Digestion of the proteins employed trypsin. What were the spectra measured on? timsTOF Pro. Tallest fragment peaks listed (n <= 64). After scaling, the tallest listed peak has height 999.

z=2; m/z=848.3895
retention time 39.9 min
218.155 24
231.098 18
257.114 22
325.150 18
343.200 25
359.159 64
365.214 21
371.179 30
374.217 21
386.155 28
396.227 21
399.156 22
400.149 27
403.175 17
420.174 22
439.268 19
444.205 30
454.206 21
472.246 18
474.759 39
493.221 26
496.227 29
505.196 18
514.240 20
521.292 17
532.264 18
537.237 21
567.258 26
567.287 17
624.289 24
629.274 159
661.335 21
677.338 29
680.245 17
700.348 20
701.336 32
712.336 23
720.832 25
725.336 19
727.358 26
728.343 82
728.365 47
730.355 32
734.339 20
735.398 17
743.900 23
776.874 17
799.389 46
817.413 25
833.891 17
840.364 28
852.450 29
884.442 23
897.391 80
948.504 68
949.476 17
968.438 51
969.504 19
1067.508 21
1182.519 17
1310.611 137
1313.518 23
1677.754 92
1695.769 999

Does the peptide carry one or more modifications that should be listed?
Yes, it is modified: formylation on the N-terminus.

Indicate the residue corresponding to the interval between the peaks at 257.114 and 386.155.
The gap amounts to 129.041; the matching residue is glutamate (E) at residue mass 129.043.

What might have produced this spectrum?
[+27.9949]-DLEKDVAGDTSGDFAK
ID confidence: 0.85
Runners-up: none close

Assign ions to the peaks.
257.114: b2, 365.214: y3, 386.155: b3, 624.289: y6, 629.274: b5, 700.348: a6, 725.336: y7, 728.343: b6, 776.874: y15++, 799.389: b7, 840.364: y8, 897.391: y9, 968.438: y10, 1067.508: y11, 1182.519: y12, 1310.611: y13, 1695.769: precursor

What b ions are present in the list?
b2, b3, b5, b6 and b7.

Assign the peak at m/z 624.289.
The ion at m/z 624.289 is y6, corresponding to the last 6 residues (SGDFAK), charge 1+.

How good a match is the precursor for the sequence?
Calculated m/z 848.3890 implies an error of +0.5 ppm.

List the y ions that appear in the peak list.
y3, y6, y7, y8, y9, y10, y11, y12, y13 and y15.